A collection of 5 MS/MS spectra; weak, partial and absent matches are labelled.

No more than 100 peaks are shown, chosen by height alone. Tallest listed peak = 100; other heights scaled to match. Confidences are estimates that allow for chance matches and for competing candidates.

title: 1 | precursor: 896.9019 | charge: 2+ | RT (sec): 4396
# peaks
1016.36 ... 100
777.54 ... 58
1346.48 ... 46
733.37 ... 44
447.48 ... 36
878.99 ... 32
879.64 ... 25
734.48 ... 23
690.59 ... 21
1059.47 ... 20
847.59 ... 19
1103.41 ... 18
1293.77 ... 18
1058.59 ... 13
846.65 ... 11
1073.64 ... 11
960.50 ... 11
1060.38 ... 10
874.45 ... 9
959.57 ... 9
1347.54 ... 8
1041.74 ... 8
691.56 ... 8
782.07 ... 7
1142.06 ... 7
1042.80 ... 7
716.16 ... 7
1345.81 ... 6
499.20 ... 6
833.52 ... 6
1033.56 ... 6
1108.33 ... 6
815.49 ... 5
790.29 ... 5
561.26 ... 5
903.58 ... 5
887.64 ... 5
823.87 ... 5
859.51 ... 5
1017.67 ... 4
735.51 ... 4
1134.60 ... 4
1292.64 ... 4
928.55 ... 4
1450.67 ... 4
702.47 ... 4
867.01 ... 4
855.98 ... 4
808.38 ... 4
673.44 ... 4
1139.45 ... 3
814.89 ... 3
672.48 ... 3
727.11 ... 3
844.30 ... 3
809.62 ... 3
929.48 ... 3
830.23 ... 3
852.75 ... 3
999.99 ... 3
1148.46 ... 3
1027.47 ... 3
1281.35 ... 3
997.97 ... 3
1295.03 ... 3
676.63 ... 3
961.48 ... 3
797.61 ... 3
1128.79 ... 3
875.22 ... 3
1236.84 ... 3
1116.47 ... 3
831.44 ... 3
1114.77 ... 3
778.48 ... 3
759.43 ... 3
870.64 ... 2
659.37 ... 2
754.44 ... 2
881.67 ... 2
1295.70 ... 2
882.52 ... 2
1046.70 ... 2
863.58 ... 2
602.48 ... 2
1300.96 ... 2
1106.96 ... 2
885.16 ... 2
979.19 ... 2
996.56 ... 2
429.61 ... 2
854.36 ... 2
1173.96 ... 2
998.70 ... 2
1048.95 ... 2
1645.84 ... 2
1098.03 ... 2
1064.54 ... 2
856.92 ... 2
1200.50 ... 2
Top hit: RPASM(ox)GSEGLGGDADPMK picked at isotope +1 - fair, 70%; alternatively PASM(ox)GSEGLGGDADPMKR picked at isotope +1 - speculative, 20%
Labelled peaks under the best match:
y7 733.37
y7 M+1 734.48
b11 1059.47
y10 960.50
b11 M+1 1060.38
b8-NH3 815.49
y8 790.29
y5 561.26
y9 903.58
y15-NH3 1450.67
y10 M+1 961.48
b12 1116.47
y6-NH3 659.37
b17 1645.84

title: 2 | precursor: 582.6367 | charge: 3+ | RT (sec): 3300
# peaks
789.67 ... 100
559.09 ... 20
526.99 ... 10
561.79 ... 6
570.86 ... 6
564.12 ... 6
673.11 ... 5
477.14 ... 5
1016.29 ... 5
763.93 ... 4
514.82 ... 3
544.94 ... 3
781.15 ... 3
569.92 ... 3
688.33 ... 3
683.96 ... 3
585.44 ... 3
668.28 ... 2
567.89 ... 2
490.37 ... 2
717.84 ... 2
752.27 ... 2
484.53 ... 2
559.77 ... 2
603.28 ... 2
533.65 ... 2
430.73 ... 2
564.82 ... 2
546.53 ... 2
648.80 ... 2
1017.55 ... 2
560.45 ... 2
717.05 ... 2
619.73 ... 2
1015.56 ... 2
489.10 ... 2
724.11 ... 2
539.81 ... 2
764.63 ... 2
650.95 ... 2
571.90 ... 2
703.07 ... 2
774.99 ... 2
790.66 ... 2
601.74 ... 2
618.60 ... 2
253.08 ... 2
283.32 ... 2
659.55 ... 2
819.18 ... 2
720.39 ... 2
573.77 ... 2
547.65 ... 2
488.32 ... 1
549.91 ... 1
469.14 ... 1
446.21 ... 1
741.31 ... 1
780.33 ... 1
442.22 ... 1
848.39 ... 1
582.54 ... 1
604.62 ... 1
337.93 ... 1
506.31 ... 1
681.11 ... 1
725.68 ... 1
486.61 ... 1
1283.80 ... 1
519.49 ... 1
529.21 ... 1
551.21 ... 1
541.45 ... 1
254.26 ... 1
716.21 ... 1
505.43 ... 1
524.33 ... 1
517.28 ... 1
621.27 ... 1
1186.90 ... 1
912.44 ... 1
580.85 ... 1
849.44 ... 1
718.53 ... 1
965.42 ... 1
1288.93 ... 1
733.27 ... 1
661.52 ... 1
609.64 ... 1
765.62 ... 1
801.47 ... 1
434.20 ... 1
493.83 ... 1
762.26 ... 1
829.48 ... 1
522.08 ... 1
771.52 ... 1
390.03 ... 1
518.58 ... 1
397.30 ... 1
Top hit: not identified

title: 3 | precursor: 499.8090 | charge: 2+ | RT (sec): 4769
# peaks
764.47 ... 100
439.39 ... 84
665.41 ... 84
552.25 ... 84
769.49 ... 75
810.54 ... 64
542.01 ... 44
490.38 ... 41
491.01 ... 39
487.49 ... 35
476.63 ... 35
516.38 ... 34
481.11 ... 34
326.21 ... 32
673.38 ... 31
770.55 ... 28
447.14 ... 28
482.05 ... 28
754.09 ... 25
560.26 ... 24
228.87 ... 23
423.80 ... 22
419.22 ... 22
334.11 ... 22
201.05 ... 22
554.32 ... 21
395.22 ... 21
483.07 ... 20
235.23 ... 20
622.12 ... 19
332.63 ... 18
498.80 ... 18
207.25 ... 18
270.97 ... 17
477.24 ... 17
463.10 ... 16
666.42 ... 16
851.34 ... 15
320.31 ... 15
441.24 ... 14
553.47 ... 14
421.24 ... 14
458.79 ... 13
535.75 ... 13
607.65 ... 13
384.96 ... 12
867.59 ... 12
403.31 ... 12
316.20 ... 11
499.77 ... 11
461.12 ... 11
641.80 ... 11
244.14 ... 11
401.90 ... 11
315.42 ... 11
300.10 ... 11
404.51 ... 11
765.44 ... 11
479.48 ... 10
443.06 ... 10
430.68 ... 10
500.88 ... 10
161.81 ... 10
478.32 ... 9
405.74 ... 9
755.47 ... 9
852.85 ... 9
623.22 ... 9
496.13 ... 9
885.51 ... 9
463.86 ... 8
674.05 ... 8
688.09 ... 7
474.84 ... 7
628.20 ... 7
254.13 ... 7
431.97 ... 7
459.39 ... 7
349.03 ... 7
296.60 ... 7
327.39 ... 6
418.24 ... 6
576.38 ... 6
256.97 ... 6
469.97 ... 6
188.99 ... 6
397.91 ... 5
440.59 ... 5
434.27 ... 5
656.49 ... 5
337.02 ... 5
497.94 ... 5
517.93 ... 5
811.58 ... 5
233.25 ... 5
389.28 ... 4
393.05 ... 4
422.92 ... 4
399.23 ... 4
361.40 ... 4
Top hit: FSVLLLHGI - firm, 99%
Bond coverage: 8 of 8
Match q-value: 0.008
Termini: one end was not made by the enzyme
Labelled peaks:
y7 764.47
y4 439.39
y6 665.41
y5 552.25
b7 810.54
parent-H2O^2 490.38
y3 326.21
b6 673.38
b4 447.14
b5 560.26
b3 334.11
b2 235.23
y6 M+1 666.42
y8 851.34
b8 867.59
b3-H2O 316.20
y7 M+1 765.44
y2 188.99
b7 M+1 811.58

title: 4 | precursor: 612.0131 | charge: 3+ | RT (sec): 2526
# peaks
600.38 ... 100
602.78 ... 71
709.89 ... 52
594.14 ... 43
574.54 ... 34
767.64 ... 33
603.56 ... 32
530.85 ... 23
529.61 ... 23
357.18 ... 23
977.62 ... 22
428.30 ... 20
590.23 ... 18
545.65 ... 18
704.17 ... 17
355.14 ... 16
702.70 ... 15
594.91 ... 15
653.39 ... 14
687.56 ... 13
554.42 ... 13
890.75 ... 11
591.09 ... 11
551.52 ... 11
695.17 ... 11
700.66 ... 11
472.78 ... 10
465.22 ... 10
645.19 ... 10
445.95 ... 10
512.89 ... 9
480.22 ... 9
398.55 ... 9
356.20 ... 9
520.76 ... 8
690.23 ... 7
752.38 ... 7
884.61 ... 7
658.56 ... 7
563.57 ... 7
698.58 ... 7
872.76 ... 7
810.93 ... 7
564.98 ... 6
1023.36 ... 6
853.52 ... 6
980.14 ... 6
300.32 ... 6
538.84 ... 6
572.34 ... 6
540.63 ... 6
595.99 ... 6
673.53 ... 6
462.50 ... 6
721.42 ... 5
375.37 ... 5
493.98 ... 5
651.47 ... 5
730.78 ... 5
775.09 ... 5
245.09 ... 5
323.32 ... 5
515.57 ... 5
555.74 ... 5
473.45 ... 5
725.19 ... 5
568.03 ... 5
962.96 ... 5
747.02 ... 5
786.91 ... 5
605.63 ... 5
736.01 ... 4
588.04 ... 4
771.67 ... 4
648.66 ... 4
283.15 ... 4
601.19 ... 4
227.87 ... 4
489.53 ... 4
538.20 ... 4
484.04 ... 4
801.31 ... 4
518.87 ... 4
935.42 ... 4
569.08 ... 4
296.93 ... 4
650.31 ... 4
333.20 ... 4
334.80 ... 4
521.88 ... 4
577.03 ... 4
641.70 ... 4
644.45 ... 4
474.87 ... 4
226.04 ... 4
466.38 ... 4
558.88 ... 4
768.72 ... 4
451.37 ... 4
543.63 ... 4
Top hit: ILHLLGQEGPKTTNPSK picked at isotope +1 - speculative, 35%
Labelled peaks:
b11^2 or y11^2 594.14
y10^2 or b10^2 529.61
b5 590.23
b13^2 695.17
y9^2 465.22
b10-H2O^2 or y10-H2O^2 520.76

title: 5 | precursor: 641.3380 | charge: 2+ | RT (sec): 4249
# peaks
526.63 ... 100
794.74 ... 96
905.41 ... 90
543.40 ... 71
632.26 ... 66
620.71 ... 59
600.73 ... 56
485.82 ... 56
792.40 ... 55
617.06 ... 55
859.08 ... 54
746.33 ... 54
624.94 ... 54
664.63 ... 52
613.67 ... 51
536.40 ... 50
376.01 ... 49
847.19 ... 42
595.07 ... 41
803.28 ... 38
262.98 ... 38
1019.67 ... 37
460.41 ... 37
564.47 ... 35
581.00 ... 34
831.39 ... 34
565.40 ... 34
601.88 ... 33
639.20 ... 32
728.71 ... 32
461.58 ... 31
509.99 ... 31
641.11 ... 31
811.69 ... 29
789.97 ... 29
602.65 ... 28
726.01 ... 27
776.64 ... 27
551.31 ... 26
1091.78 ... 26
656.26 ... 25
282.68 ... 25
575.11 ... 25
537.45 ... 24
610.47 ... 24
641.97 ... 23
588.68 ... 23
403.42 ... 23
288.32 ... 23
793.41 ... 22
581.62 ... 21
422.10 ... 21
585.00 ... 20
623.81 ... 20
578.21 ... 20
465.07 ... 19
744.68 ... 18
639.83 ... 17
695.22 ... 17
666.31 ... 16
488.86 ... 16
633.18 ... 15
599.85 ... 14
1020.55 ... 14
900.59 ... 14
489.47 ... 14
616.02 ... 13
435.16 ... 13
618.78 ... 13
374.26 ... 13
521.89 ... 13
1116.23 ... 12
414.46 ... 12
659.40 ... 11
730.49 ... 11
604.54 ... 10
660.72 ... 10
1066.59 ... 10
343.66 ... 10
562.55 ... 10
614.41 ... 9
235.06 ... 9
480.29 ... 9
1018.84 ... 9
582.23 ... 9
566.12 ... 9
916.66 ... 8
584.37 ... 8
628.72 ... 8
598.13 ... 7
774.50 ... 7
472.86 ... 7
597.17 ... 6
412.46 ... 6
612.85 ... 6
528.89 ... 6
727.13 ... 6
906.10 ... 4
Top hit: DFLLQQTM(ox)LR picked at isotope +1 - good, 90%
Bond coverage: 6 of 9
Labelled peaks:
y7 905.41
y6 792.40
y4 536.40
b3 376.01
b2 262.98
y8^2 509.99
y2 288.32
y6 M+1 793.41
y3 435.16
a2 235.06
y6-H2O 774.50

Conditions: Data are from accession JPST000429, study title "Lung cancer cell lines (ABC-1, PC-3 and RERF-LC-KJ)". Sample: Homo sapiens. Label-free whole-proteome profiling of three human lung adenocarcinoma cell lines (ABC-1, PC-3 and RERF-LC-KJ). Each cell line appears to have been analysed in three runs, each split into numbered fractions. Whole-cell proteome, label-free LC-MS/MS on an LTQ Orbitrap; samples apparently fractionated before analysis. The peptides come from proteins digested with trypsin. The measurements used LTQ Orbitrap as the mass spectrometer and CID for fragmentation. The fragment scans are low resolution (about ±0.5 m/z).